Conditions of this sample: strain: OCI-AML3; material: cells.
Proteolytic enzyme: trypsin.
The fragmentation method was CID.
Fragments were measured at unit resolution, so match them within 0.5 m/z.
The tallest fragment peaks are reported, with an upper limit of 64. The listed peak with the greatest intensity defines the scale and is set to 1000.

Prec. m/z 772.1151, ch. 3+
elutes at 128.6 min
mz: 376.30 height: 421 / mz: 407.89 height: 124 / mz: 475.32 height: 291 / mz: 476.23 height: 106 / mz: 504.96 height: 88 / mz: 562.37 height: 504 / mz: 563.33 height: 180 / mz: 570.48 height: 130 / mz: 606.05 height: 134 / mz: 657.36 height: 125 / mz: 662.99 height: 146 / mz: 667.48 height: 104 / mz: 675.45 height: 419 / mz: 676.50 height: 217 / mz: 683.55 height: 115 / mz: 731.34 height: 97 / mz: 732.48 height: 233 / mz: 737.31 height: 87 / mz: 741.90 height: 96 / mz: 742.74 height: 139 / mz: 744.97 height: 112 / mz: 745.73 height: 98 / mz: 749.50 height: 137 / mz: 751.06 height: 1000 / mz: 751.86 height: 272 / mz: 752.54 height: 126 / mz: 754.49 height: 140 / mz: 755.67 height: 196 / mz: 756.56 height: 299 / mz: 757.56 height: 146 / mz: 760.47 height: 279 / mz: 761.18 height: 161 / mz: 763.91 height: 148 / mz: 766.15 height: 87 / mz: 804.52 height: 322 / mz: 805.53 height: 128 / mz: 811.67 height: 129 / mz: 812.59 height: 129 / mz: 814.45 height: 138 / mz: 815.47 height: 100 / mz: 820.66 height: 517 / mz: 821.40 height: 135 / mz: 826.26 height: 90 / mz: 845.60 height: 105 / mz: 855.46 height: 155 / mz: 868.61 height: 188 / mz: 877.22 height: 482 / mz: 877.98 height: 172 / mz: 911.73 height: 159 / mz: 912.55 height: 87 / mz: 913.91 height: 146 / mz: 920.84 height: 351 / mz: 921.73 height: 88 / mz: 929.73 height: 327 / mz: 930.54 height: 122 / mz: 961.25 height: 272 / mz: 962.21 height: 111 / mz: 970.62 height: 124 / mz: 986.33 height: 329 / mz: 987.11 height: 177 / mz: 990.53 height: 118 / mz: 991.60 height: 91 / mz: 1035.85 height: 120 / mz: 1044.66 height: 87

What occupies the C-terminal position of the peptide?
Lysine (K)

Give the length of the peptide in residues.
Its length is 16 residues.

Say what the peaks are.
ion	m/z
y11++	751.06
b12++	820.66
y3	562.37
b13++	877.22
y1	376.30
y4	675.45
b14++	920.84
y13++	986.33
y12++	929.73
y5	804.52
y2	475.32
y4 13C	676.50
y3 13C	563.33
b10++	662.99
b5	814.45
b9++	606.05
b8++	570.48
y5 13C	805.53
b5++	407.89
y14++	1035.85
y6	990.53
y2 13C	476.23
y6 13C	991.60

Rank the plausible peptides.
M(ox)PVIK(tmt)PDIANWELSVK(tmt)
Reliability: 99%

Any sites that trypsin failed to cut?
No.

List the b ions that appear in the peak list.
b5, b8, b9, b10, b12, b13 and b14.

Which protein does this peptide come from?
Propionyl-CoA carboxylase alpha chain, mitochondrial (PCCA, P05165), residues 549 to 564.

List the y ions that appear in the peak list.
y1, y2, y3, y4, y5, y6, y11, y12, y13 and y14.